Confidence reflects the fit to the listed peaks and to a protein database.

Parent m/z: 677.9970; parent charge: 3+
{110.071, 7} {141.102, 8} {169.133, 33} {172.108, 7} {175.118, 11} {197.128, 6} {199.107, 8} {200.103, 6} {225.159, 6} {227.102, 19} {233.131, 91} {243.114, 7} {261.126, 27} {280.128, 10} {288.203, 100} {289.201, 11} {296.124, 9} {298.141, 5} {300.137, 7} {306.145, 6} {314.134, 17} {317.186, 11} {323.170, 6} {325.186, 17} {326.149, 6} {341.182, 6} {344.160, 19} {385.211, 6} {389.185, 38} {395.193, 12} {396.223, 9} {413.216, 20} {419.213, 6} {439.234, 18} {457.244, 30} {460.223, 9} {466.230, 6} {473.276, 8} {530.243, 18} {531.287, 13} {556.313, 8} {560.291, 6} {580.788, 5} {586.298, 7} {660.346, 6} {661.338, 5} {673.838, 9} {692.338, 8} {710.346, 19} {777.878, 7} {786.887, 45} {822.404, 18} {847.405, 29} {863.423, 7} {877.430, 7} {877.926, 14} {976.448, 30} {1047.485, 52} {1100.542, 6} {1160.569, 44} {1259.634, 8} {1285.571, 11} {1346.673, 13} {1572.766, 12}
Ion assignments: -
Top candidate: no peptide assigned

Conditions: The sample was taken from Homo sapiens. Recorded for this sample: strain: HEK293T; material: cells; treatment: bait: NME4. The proteins were cleaved with trypsin. The fragmentation method was HCD, and the measurements were made on Q Exactive HF.